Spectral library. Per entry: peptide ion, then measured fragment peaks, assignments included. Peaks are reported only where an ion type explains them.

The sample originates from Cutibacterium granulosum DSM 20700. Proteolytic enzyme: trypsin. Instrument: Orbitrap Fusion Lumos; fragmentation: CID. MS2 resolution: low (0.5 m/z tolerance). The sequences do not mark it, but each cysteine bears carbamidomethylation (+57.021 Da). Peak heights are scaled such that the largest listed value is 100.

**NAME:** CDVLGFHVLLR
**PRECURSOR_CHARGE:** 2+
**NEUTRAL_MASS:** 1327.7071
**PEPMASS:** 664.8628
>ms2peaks
* 276.1 -> 24 b2;
* 288.2 -> 7 y2;
* 347.1 -> 16 a3;
* 375.2 -> 72 b3;
* 376.0 -> 6 b3 13C;
* 401.3 -> 28 y3;
* 402.3 -> 7 y3 13C;
* 477.9 -> 12 y8++;
* 488.2 -> 16 b4;
* 500.4 -> 10 y4;
* 527.3 -> 13 b5-H2O or y9++;
* 637.4 -> 32 y5;
* 638.5 -> 8 y5 13C;
* 655.7 -> 76 p-H2O++;
* 674.3 -> 8 b6-H2O;
* 692.4 -> 9 b6;
* 784.4 -> 25 y6;
* 785.5 -> 11 y6 13C;
* 829.4 -> 9 b7;
* 841.6 -> 100 y7;
* 842.5 -> 44 y7 13C;
* 954.7 -> 40 y8;
* 955.7 -> 21 y8 13C;
* 1041.5 -> 11 b9;
* 1053.7 -> 9 y9
ID confidence: 99%